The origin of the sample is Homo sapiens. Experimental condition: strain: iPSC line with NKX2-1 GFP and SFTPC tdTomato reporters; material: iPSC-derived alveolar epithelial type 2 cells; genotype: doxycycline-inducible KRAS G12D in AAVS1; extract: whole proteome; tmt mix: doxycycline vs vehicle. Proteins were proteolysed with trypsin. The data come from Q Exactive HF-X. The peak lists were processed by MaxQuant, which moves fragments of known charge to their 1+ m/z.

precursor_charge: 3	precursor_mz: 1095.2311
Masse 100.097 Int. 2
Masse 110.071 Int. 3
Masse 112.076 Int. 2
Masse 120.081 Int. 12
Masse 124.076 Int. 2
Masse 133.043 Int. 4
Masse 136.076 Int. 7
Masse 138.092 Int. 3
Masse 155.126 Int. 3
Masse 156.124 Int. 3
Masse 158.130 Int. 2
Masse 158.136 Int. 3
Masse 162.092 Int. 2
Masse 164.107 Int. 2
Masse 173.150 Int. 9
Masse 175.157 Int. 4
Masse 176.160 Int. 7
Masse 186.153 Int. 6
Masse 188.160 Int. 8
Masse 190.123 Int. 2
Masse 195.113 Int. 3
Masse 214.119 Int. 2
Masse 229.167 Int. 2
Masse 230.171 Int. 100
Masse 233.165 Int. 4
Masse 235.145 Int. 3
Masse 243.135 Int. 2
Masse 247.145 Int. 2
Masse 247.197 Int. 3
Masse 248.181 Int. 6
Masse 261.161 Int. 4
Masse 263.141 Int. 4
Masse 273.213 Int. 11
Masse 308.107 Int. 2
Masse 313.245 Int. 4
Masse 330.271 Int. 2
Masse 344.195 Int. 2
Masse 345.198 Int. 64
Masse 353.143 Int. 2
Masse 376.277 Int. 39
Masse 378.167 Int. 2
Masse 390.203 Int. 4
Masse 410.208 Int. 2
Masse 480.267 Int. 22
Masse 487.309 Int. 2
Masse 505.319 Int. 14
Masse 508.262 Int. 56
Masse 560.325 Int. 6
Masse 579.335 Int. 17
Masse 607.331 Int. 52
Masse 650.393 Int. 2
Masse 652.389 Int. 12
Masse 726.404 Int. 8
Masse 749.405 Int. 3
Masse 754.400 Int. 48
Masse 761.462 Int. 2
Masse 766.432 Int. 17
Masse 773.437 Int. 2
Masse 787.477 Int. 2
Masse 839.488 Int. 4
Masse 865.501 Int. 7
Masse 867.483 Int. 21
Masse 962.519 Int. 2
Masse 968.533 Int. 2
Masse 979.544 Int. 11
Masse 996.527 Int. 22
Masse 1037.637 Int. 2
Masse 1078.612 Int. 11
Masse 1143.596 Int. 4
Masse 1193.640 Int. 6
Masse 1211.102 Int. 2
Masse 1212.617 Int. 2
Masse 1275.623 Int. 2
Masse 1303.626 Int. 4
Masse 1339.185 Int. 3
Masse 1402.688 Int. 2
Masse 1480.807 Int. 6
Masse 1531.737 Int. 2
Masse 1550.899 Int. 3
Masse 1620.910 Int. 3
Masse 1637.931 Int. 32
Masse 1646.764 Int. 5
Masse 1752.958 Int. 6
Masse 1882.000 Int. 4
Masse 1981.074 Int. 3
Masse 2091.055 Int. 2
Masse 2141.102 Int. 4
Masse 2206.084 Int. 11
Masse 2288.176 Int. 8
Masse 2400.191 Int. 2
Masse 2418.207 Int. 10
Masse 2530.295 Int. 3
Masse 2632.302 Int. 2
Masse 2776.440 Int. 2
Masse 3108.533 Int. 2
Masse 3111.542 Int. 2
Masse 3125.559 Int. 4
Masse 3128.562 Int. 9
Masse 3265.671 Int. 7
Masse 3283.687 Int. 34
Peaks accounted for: y1 at 376.277 | y2 at 505.319 | y3 at 652.389 | y4 at 766.432 | y5 at 865.501 | y6 at 979.544 | y7 at 1078.612 | y8 at 1193.640 | y9 at 1550.899 | y10 at 1637.931 | y11 at 1752.958 | y12 at 1882.000 | y13 at 1981.074 | y14 at 2141.102 | y15 at 2288.176 | y17 at 2530.295 | y18^2+ at 1339.185 | y19 at 2776.440 | b1 at 345.198 | b2 at 508.262 | b3 at 607.331 | b4 at 754.400 | b5 at 867.483 | b6 at 996.527 | b7 at 1143.596 | b8 at 1303.626 | b9 at 1402.688 | b10 at 1531.737 | b11 at 1646.764 | b13 at 2091.055 | b14 at 2206.084 | b18 at 2632.302 | y2-H2O at 487.309 | y4-NH3 at 749.405 | y6-NH3 at 962.519 | y10-NH3 at 1620.910 | y16-NH3 at 2400.191 | a2 at 480.267 | a3 at 579.335 | a4 at 726.404 | a5 at 839.488 | a6 at 968.533 | a8 at 1275.623 | precursor at 3283.687 | int VN at 214.119 | int FI-CO at 233.165 | int YV-CO at 235.145 | int IE at 243.135 | int VF at 247.145 | int FI at 261.161 | int YV at 263.141 | int FC(cam) at 308.107 | int FIE at 390.203 | int YVF at 410.208 | int DSK(tmt) at 560.325 | imm. F at 120.081 | imm. C(cam) at 133.043 | imm. Y at 136.076 | whole tag at 230.171
Putative peptide: (tmt)-DYVFIEFC(cam)VEDSK(tmt)DVNVNFEK(tmt)
Certainty: 99%
Bond coverage: 20 of 20; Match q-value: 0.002; Species: Homo sapiens; Stretches of unproven order: none